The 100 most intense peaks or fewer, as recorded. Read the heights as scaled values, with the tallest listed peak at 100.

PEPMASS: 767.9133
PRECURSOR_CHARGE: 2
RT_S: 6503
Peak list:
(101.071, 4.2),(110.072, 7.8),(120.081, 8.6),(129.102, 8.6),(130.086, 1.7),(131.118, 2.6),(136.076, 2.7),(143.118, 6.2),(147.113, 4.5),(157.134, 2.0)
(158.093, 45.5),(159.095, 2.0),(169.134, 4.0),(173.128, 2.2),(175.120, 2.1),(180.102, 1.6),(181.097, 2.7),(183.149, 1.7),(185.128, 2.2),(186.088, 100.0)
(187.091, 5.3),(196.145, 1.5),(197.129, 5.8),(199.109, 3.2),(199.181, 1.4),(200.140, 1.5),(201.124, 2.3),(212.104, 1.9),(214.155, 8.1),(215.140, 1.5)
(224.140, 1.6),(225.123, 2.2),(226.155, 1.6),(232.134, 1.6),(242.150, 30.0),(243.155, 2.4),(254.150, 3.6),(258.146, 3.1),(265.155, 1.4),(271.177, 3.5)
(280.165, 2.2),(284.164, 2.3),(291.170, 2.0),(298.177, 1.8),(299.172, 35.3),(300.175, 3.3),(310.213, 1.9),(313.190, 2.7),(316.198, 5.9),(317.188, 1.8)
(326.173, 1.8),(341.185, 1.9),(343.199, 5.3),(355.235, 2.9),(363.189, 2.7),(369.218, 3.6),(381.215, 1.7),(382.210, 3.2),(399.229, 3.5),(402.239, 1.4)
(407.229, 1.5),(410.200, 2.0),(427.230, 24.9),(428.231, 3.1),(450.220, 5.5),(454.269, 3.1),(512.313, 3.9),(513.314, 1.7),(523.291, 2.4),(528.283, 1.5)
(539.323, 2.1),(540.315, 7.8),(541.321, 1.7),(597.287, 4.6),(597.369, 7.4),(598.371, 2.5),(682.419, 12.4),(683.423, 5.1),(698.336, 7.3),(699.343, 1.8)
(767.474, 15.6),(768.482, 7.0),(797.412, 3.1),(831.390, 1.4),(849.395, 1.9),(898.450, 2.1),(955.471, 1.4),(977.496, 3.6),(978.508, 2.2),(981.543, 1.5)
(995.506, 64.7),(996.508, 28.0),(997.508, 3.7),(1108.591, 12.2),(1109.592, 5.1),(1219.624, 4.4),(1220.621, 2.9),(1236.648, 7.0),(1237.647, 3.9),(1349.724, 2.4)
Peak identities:
147.113,y1 +K
363.189,y3 +SE
450.220,y4 +S
597.287,y5 +F
698.336,y6 +T
797.412,y7 +V
898.450,y8 +T
995.506,y9 +P
1108.591,y10 +I
1236.648,y11 +Q
1349.724,y12 +I
186.088,b2 +[+57.0215]-GA
299.172,b3 +I
427.230,b4 +Q
540.315,b5 +I
129.102,y1-H2O
130.086,y1-NH3
258.146,y2-H2O
977.496,y9-H2O
1219.624,y11-NH3
410.200,b4-NH3
523.291,b5-NH3
158.093,a2
271.177,a3
157.134,int. AI-CO
173.128,int. TV-CO
181.097,int. PT-H2O
185.128,int. AI
199.109,int. PT
201.124,int. TV
214.155,int. IQ-CO
242.150,int. IQ
280.165,int. PTV-H2O
298.177,int. PTV
313.190,int. AIQ
355.235,int. IQI
101.071,imm. Q
120.081,imm. F
159.095,a2 iso1
187.091,b2 iso1
243.155,int. IQ iso1
300.175,b3 iso1
428.231,b4 iso1
541.321,b5 iso1
699.343,y6 iso1
978.508,y9-H2O iso1
996.508,y9 iso1
997.508,y9 iso2
1109.592,y10 iso1
1220.621,y11-NH3 iso1
1237.647,y11 iso1
ID: [+57.0215]-GAIQIPTVTFSSEK 0.70
Measured neutral mass: 1533.812 Da

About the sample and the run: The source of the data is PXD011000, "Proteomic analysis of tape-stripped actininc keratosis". Origin (species): Homo sapiens. Experimental condition: material: skin stratum corneum (tape strip); clinical group: actinic keratosis lesion. Digested with trypsin. Fragmentation by HCD; spectra measured on Q Exactive.